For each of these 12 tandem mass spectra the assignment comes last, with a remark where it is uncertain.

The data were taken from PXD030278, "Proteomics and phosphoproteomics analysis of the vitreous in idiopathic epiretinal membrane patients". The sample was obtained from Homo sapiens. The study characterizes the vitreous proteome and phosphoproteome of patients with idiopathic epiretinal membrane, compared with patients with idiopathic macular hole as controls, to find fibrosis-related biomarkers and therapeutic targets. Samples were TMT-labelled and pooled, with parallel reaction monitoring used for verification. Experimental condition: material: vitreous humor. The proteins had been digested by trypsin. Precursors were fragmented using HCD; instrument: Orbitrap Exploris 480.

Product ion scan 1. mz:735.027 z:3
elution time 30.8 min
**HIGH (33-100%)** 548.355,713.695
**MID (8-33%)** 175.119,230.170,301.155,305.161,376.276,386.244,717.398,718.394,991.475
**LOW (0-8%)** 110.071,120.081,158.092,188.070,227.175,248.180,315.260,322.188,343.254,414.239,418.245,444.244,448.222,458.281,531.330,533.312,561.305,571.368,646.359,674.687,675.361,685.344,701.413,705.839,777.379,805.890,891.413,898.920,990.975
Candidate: [+229.1629]-LC[+57.0215]M[+15.9949]GSGLNLC[+57.0215]EPNNK[+229.1629] plus a sodium ion in place of a proton (+21.982 Da), site not determined
Confidence in the match: 30%
Assigned peaks: y1 at 376.276, y4 at 701.413, y12++ at 777.379, b1 at 343.254, a1 at 315.260, p-CH4SO+++ at 713.695, tag ion at 230.170

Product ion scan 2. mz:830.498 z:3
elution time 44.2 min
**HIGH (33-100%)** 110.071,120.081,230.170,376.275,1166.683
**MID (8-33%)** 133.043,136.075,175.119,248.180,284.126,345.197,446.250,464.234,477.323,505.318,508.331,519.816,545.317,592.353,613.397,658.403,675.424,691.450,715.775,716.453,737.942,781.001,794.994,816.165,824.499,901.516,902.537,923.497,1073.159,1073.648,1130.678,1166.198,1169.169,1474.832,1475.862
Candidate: [+229.1629]-DTVIK[+229.1629]PLLVEPEGLEK[+229.1629] + a sodium ion in place of a proton (+21.982 Da) (site open)
Confidence in the match: 90%
Protein match: Alpha-2-macroglobulin (A2M, P01023)
Organism: Homo sapiens
Assigned peaks: y1 at 376.275, y2 at 505.318, y4 at 675.424, y6 at 901.516, y11 at 1474.832, y15++ at 1073.159, b1 at 345.197, b2 at 446.250, b3 at 545.317, b4 at 658.403, b5++ at 508.331, b7++ at 613.397, b10++ at 794.994, p-H2O+++ at 824.499, int(PEG) at 284.126, tag ion at 230.170

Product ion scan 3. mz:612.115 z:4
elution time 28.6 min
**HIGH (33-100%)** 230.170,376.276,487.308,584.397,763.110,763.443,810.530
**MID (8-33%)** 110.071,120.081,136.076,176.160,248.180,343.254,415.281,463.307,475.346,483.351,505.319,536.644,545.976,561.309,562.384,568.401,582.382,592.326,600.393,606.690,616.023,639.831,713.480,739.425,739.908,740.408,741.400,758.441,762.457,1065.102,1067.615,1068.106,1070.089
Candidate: [+229.1629]-LK[+229.1629]EC[+57.0215]C[+57.0215]EK[+229.1629]PLLE[-18.0106]K[+229.1629]
Confidence in the match: 85%
Cleavages seen: 8 of 11
Protein match: Albumin (ALB, P02768)
Organism: Homo sapiens
Assigned peaks: y1 at 376.276, y2 at 487.308, y3 at 600.393, y4 at 713.480, y5 at 810.530, y6++ at 584.397, b1 at 343.254, b3++ at 415.281, b6++ at 639.831, b7+++ at 545.976, b9+++ at 616.023, y3-H2O at 582.382, int(K[+229.1629]PL) at 568.401, tag ion at 230.170

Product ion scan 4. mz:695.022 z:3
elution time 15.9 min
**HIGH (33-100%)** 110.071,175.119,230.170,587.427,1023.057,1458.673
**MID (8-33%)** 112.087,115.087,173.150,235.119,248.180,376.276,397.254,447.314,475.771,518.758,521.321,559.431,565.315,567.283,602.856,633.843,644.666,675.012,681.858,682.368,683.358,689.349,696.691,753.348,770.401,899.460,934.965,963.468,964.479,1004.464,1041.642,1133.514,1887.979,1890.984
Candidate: no confident match

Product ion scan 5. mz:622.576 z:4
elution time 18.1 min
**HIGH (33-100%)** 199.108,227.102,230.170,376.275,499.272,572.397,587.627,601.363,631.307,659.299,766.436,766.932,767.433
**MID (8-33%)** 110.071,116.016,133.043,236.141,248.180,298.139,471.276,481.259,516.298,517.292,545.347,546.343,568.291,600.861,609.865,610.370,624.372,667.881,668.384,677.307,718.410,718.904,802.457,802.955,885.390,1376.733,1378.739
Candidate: [+229.1629]-EGT[-18.0106]C[+57.0215]PEAPTDEC[+57.0215]K[+229.1629]PVK[+229.1629]
Confidence in the match: 40%
Next best: [+229.1629]-E[-18.0106]GTC[+57.0215]PEAPTDEC[+57.0215]K[+229.1629]PVK[+229.1629] - 30%; [+229.1629]-EGTC[+57.0215]PE[-18.0106]APTDEC[+57.0215]K[+229.1629]PVK[+229.1629] - 10%
The doubt is over which residue is modified.
Protein match: Serotransferrin (TF, P02787)
Organism: Homo sapiens
Assigned peaks for the leading candidate: y1 at 376.275, y3 at 572.397, y5++ at 545.347, y6++ at 609.865, y9++ at 766.436, b3 at 499.272, b4 at 659.299, b6 at 885.390, y6-H2O++ at 600.861, y6-NH3++ at 601.363, b3-H2O at 481.259, a3 at 471.276, a4 at 631.307, int(PEA) at 298.139, imm. C(cam) at 133.043, tag ion at 230.170, y6++ isotope at 610.370

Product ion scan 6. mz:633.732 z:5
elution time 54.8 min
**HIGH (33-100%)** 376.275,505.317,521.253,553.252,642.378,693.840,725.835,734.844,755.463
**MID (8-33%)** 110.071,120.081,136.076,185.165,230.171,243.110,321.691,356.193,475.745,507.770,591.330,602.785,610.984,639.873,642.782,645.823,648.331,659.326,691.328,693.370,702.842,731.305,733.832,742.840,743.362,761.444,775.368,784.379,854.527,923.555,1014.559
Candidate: [+229.1629]-RM[+31.9898]PC[+57.0215]AEDYLSVVLNQLC[+57.0215]VLHEK[+229.1629]
Confidence in the match: 35%
Assigned peaks: y1 at 376.275, y2 at 505.317, y3 at 642.378, y3++ at 321.691, y4 at 755.463, y5 at 854.527, y6 at 1014.559, b8++ at 642.782, b10++ at 742.840, b10-H2O++ at 733.832, int(LNQ) at 356.193, imm. H at 110.071, imm. Y at 136.076, tag ion at 230.171

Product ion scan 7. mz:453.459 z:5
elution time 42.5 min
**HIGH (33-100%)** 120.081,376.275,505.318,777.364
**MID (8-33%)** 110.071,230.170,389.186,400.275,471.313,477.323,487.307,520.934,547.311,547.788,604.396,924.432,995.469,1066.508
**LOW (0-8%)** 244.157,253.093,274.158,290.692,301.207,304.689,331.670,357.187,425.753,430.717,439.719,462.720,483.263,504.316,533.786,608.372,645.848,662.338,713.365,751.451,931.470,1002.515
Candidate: [+229.1629]-LQHLEN[+0.9840]ELTHDIITK[+229.1629]
Confidence in the match: 98%
Cleavages seen: 8 of 14
Protein match: Alpha-1-antitrypsin (SERPINA1, P01009)
Organism: Homo sapiens
Assigned peaks: y1 at 376.275, y2 at 477.323, b2 at 471.313, b3 at 608.372, b3++ at 304.689, b5++ at 425.753, b6++ at 483.263, b7++ at 547.788, b11+++ at 520.934, b9-H2O++ at 645.848, imm. H at 110.071, tag ion at 230.170

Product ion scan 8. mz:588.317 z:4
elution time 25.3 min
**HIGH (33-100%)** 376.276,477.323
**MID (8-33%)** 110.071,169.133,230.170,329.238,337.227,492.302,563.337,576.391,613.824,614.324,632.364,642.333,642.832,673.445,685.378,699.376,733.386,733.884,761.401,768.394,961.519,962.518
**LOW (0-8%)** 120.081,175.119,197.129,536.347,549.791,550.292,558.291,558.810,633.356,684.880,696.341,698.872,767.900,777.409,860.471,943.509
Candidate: [+229.1629]-VYAC[+57.0215]EVTH[+15.9949]QGLSSPVTK[+229.1629]
Confidence in the match: 35%
Assigned peaks: y1 at 376.276, y2 at 477.323, y3 at 576.391, y4 at 673.445, y4++ at 337.227, b1 at 329.238, b2 at 492.302, b3 at 563.337, int(PV-CO) at 169.133, int(PV) at 197.129, imm. H at 110.071, tag ion at 230.170

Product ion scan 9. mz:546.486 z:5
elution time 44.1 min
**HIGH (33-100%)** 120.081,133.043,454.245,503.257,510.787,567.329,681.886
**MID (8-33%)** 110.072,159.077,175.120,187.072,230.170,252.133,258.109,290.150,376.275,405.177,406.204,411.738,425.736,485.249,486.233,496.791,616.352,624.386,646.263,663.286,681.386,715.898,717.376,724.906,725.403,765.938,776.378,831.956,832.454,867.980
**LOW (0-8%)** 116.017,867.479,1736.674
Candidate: [+229.1629]-EVGTPHGIILDSVDAAFIC[+57.0215]PGSSR with an M+1 precursor
Confidence in the match: 99%
Cleavages seen: 14 of 23
Protein match: Hemopexin (HPX, P02790)
Organism: Homo sapiens
Assigned peaks: y1 at 175.120, y4 at 406.204, y5 at 503.257, y5++ at 252.133, y6 at 663.286, y7 at 776.378, b4 at 616.352, b6++ at 425.736, b7++ at 454.245, b8++ at 510.787, b9++ at 567.329, b11++ at 681.386, b12++ at 724.906, b14++ at 831.956, b15++ at 867.479, y5-H2O at 485.249, y5-NH3 at 486.233, y6-NH3 at 646.263, b6-H2O at 832.454, b12-H2O++ at 715.898, int(GT) at 159.077, int(DA) at 187.072, int(DAA) at 258.109, int(AAF) at 290.150, int(DAAF) at 405.177, imm. H at 110.072, imm. F at 120.081, imm. C(cam) at 133.043, tag ion at 230.170, b11++ isotope at 681.886, b12++ isotope at 725.403, b15++ isotope at 867.980

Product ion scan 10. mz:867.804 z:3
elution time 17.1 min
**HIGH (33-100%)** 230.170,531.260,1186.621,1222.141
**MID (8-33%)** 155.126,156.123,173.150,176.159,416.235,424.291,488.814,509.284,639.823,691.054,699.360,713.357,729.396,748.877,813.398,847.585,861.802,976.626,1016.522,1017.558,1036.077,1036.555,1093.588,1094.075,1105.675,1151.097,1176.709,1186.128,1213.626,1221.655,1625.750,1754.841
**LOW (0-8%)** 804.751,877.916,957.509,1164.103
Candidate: none found

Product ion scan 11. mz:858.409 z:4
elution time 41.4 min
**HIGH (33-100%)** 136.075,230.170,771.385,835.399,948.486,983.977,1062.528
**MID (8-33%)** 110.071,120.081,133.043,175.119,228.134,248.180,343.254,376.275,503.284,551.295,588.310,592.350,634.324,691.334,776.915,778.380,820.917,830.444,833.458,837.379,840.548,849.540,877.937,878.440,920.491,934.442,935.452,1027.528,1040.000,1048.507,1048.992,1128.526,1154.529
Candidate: [+229.1629]-LC[+57.0215]MGSGLNLC[+57.0215]EPN[+0.9840]NK[+229.1629]EGYYGYTGAFR
Confidence in the match: 60%
Next best: [+229.1629]-LC[+57.0215]MGSGLNLC[+57.0215]EPNN[+0.9840]K[+229.1629]EGYYGYTGAFR - 40%
The doubt is over which residue is modified.
Protein match: Serotransferrin (TF, P02787)
Organism: Homo sapiens
Assigned peaks for the leading candidate: y1 at 175.119, y5 at 551.295, y7 at 771.385, y8 at 934.442, y10 at 1154.529, y12++ at 820.917, y13++ at 877.937, y14++ at 935.452, y15++ at 983.977, y16++ at 1048.507, y17++ at 1128.526, b1 at 343.254, b2 at 503.284, b3 at 634.324, b5 at 778.380, b6 at 835.399, b7 at 948.486, b8 at 1062.528, a7 at 920.491, int(LN) at 228.134, imm. F at 120.081, imm. C(cam) at 133.043, imm. Y at 136.075, tag ion at 230.170, y13++ isotope at 878.440

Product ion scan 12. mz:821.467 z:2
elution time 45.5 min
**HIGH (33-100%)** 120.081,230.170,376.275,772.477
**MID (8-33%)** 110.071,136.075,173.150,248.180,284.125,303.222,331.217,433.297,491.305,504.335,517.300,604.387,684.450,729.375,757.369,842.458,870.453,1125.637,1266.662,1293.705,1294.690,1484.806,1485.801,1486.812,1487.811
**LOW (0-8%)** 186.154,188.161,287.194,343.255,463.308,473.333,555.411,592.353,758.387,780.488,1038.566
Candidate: [+229.1629]-TWE[-18.0106]EIPALDK[+229.1629]
Confidence in the match: 45%
Next best: [+229.1629]-TWEE[-18.0106]IPALDK[+229.1629] - 45%
The doubt is over which residue is modified.
Protein match: Maltose/maltodextrin-binding periplasmic protein (malE, P0AEX9)
Organism: Escherichia coli
Assigned peaks for the leading candidate: y1 at 376.275, y2 at 491.305, y3 at 604.387, y5 at 772.477, y8 at 1125.637, b1 at 331.217, b2 at 517.300, b4 at 757.369, b5 at 870.453, b7 at 1038.566, b9 at 1266.662, y9-H2O at 1293.705, y9-NH3 at 1294.690, a1 at 303.222, a4 at 729.375, a5 at 842.458, tag ion at 230.170